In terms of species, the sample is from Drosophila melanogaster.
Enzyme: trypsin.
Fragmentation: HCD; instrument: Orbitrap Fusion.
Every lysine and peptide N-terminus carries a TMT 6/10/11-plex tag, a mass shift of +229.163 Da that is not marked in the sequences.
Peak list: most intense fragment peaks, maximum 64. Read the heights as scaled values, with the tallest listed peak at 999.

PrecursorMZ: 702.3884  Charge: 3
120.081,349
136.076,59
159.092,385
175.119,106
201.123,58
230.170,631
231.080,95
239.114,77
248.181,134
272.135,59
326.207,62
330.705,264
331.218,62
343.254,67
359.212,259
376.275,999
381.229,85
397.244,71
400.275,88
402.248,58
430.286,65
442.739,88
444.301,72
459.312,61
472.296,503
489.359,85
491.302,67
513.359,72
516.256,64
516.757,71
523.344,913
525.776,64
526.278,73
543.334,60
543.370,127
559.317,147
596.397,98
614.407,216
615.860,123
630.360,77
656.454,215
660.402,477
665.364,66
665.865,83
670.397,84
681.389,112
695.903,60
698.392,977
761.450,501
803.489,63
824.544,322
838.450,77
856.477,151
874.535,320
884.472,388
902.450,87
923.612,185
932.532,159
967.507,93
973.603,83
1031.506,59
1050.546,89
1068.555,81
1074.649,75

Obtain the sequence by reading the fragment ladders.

Precursor: m/z 702.3884; charge: 3+; neutral mass: 2104.143 Da.

Take water plus a proton (19.018) as the start and read the y series from the C-terminus:
y1 376.275: +357.257 = K(+229.16)
y2 523.344: +147.069 = F
y3 660.402: +137.058 = H
y4 761.450: +101.048 = T
y5 874.535: +113.085 = L/I
y6 973.603: +99.068 = V
y7 1074.649: +101.046 = T
Spacing between the final y ion and MH+: 1030.50 = an open gap

b ladder as read from the N-terminus, with a proton (1.007) as the base:
b1 359.212: +358.205 = E with the terminal +229.16
b2 472.296: +113.084 = L/I
b4 698.392: +226.096 = a gap that could be E + P
b5 884.472: +186.080 = W
b6 1031.506: +147.034 = M(+15.99)

The steps fix EL{226.096}WM(ox)TVLTHFK, where a mass stands for residues that they leave open. Any L could be I.

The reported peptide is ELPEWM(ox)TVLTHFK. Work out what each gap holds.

226.096 Da is PE, whose residues add up to 226.095.
The peptide's calculated mass is 2104.143 Da.

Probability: 0.99
Annotated peaks:
120.081	immonium F
159.092	immonium W
201.123	internal TV
230.170	intact tag
239.114	internal TH
330.705	y3^2+
331.218	a1
359.212	b1
376.275	y1
381.229	y4^2+
444.301	a2
472.296	b2
523.344	y2
660.402	y3
670.397	a4
698.392	b4
761.450	y4
856.477	a5
874.535	y5
884.472	b5
967.507	b6-CH4SO
973.603	y6
1031.506	b6
1068.555	b7-CH4SO
1074.649	y7